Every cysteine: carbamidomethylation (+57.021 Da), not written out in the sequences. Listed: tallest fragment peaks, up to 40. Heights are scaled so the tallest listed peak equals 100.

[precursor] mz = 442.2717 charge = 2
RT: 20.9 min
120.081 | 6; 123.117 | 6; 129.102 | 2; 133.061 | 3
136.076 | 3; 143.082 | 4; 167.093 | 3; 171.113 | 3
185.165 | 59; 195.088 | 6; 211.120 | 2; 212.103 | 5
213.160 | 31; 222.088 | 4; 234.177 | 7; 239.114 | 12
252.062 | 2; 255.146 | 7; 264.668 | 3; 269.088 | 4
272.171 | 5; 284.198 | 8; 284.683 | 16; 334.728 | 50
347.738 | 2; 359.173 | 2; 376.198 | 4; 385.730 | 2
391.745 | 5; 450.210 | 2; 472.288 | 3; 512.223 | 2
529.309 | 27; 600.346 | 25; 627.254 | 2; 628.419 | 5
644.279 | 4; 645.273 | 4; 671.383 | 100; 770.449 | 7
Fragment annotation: 272.171 y_2+ | 472.288 y_4+ | 529.309 y_5+ | 600.346 y_6+ | 671.383 y_7+ | 770.449 y_8+ | 385.730 y_8++ | 213.160 b_2+ | 284.198 b_3+ | 255.146 y_2-NH3+ | 185.165 a_2+ | 143.082 internal AA | 171.113 internal VA
Proposed peptides:
* LVAAGSIPR (confidence 99%)
PTMs: none | Monoisotopic mass: 882.5287 Da | Matched intensity: 62% | Backbone bonds with an ion: 6 of 8 | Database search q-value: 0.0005 | Stretches of unproven order: S6-I7, P8-R9

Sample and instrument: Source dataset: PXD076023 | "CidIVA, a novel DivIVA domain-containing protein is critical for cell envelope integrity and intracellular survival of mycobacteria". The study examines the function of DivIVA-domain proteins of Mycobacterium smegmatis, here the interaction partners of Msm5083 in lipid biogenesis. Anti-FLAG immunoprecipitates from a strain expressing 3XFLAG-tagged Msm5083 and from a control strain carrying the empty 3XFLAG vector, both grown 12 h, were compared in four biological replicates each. Experimental condition: organism: Mycobacterium smegmatis; material: cell lysate immunoprecipitate; treatment: anti-FLAG pull-down; time: 12 h growth. Digest: trypsin. Acquisition: HCD on orbitrap.